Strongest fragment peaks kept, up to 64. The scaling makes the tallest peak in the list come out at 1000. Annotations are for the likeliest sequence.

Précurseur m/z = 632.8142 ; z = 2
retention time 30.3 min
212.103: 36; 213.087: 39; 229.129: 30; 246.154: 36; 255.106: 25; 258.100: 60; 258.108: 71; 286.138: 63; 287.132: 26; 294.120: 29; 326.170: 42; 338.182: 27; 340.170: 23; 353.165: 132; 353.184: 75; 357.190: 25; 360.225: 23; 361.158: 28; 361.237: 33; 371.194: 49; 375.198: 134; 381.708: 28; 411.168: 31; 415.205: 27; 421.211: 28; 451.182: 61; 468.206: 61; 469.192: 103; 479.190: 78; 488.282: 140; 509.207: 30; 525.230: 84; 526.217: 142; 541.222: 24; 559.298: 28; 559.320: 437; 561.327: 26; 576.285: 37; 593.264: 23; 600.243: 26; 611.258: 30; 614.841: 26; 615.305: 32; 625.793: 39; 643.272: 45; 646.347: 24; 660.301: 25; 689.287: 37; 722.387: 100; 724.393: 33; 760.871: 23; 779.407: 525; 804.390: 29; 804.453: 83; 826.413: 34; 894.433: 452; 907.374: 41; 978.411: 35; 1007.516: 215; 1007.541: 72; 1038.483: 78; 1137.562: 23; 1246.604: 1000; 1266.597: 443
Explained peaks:
  229.129 y2-NH3
  246.154 y2
  258.108 b2
  286.138 internal-LDG
  353.184 b3-H2O
  357.190 y3-H2O
  371.194 b3
  375.198 y3
  468.206 b4-H2O
  469.192 b4-NH3
  488.282 y4
  525.230 b5-H2O
  526.217 b5-NH3
  559.320 y5
  689.287 b6-NH3
  722.387 y6
  779.407 y7
  894.433 y8
  1007.516 y9
Best candidate: QELDGYALEAR
Estimated probability: 0.99
Modifications: none; Molecular formula: C54H85N15O20; Calculated mass: 1263.6095 Da; Precursor mass error: +3.4 ppm; Backbone bonds with an ion: 8 of 10; Source protein: Probable ATP-binding protein YbiT (CCNA_01050, A0A0H3C5C8); Position in protein: 130-140; Organism: Caulobacter vibrioides; Neutral mass: 1263.614 Da; Peptide ends: one end was not made by the enzyme; Order not shown by the fragments: Q1-E2, A10-R11

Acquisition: The sample material stems from Caulobacter vibrioides NA1000. Recorded for this sample: strain: NA1000; material: whole cells. The enzyme used for digestion was trypsin. Instrument | timsTOF Pro.